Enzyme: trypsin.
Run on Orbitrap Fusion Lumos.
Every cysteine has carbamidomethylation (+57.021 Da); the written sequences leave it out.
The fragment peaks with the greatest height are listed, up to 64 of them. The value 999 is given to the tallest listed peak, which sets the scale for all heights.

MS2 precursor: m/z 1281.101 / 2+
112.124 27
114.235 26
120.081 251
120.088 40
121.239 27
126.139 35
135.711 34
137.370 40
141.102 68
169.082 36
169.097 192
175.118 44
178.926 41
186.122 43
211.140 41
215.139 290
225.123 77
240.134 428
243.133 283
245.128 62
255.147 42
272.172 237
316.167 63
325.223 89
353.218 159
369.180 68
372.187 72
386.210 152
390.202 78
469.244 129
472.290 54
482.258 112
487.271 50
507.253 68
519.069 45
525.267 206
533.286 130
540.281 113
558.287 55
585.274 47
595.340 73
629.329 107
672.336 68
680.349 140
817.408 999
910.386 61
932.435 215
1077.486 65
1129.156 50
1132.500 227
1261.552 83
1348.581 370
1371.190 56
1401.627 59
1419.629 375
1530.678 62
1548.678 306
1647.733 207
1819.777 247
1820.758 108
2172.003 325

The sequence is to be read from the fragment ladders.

Precursor m/z 1281.101 at 2+ works out to 2560.187 Da neutral mass.

The y series is read from the C-terminus and starts from water plus a proton (19.018):
y1 175.118: +156.100 = R
y2 272.172: +97.054 = P
y3 386.210: +114.038 = N
y4 533.286: +147.076 = F
y5 680.349: +147.063 = F
y6 817.408: +137.059 = H
y7 932.435: +115.027 = D
y9 1132.500: +200.065 = a gap, perhaps A + E
y10 1261.552: +129.052 = E
y11 1348.581: +87.029 = S
y12 1419.629: +71.048 = A
y13 1548.678: +129.049 = E
y14 1647.733: +99.055 = V
y16 1819.777: +172.044 = a gap, perhaps D + G
y 2172.003: +352.226 = a stretch of undetermined residues
What is left from the last y ion to MH+: 389.19 = a stretch of undetermined residues

b ladder as read from the N-terminus, with a proton (1.007) as the base:
b2 243.133: +242.126 = a gap, perhaps E + L/I, or K + N
b3 390.202: +147.069 = F
b5 558.287: +168.085 = a gap, perhaps A + P
b6 629.329: +71.042 = A

From b 629.329, y 1819.777 and the neutral mass: 113.10 = L/I

The steps fix <gap 242.126>F<gap 168.085>AL<gap 172.044>VEASE<gap 200.065>DHFFNPR, where a mass stands for residues that they leave open. Read L as L or I.

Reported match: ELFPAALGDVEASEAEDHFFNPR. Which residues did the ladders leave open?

242.126 Da is EL, whose residues add up to 242.127.
168.085 Da is PA, whose residues add up to 168.090.
172.044 Da is GD, whose residues add up to 172.048.
200.065 Da is AE, whose residues add up to 200.080.
Peptide mass: 2560.187 Da (calculated).

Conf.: 99%
Peak identities: y6+ = 817.408; internal PAA = 240.134; y12+ = 1419.629; y11+ = 1348.581; y20+ = 2172.003; y13+ = 1548.678; a2+ = 215.139; b2+ = 243.133; immonium F = 120.081; y16+ = 1819.777; y2+ = 272.172; y9+ = 1132.500; y7+ = 932.435; y14+ = 1647.733; internal PAALGD = 525.267; internal PA = 169.097; internal PAAL = 353.218; y3+ = 386.210; y5+ = 680.349; y4+ = 533.286; b4-H2O+ = 469.244; b5-H2O+ = 540.281; b6+ = 629.329; y10+ = 1261.552; b3+ = 390.202; b2-H2O+ = 225.123; b3-H2O+ = 372.187; internal PA-CO = 141.102; y20-H2O++ = 1077.486; internal FPA = 316.167; y13-H2O+ = 1530.678; internal FP = 245.128; y16++ = 910.386; y12-H2O+ = 1401.627; b5+ = 558.287; y1+ = 175.118; y2-NH3+ = 255.147